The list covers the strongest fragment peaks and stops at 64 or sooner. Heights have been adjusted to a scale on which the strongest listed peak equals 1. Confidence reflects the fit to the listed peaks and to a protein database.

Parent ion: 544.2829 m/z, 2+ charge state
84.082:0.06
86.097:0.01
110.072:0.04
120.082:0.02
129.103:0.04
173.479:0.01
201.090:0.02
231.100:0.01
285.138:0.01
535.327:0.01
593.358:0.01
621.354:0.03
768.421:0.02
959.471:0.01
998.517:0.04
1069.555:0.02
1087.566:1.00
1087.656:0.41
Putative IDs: {"KQNLHFTEA": "very likely"}
Explained intensity: 15%
Bond coverage: 4 of 8
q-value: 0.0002
Source protein: Nucleoporin NUP188 (NUP188, Q5SRE5)
Organism: Homo sapiens
Measured neutral mass: 1086.551 Da
Stretches of unproven order: Q2-H5, T7-E8
Explained peaks:
84.082	immonium K-NH3
86.097	immonium L/I
110.072	immonium H
120.082	immonium F
201.090	y2-H2O
621.354	b5
768.421	b6
959.471	y8
998.517	b8

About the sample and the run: The sample is from Homo sapiens. Conditions of this sample: run type: fraction series; strain: SK-N-MC expressing HLA-A*02:01; material: cells; health: Ewing sarcoma; treatment: untreated; extract: HLA class I peptides (bb7.2 immunoprecipitation); fraction: 4. No protease was added before measurement. Which instrument? Orbitrap Fusion.